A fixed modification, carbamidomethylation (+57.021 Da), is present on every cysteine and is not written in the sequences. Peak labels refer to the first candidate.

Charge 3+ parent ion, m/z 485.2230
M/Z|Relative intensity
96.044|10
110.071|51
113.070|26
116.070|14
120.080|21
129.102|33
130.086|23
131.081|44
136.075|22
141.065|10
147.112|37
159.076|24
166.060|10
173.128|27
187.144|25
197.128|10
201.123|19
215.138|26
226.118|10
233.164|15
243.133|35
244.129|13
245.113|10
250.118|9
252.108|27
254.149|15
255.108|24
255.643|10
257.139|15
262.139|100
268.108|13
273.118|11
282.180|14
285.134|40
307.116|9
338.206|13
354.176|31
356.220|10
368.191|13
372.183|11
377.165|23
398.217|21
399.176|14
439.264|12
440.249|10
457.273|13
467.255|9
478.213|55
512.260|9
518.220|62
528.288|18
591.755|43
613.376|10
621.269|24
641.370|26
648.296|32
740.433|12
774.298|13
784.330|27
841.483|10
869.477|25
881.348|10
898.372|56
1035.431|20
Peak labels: 147.112 y1, 262.139 y2, 377.165 y3, 478.213 y4, 621.269 y5, 784.330 y6, 898.372 y7, 1035.431 y8, 518.220 y8++, 591.755 y9++, 648.296 y10++, 159.076 b2, 129.102 y1-H2O, 130.086 y1-NH3, 244.129 y2-H2O, 245.113 y2-NH3, 881.348 y7-NH3, 141.065 b2-H2O, 254.149 b3-H2O, 131.081 a2, 187.144 int TL-CO, 197.128 int TL-H2O, 215.138 int TL, 252.108 int HN, 257.139 int FH-CO, 285.134 int FH, 398.217 int LFH, 399.176 int FHN, 512.260 int LFHN, 110.071 imm(H), 120.080 imm(F), 136.075 imm(Y)
Proposed sequence: GTLFHNYE(me)TDDK
Estimated confidence: 90%
Next best: none
Modified residues: methylation on E8
Chemical formula: C64H92N16O23
Theoretical neutral mass: 1452.6521 Da
Precursor error: -3.4 ppm
Share of listed intensity explained: 66%
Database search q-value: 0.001

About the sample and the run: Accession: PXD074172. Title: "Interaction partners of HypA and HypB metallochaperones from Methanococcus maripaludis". Biological source: Methanococcus maripaludis. Conditions of this sample: material: Strep-Tactin affinity-purified protein complexes. The protease here was trypsin. The instrument in this experiment was Orbitrap Fusion Lumos.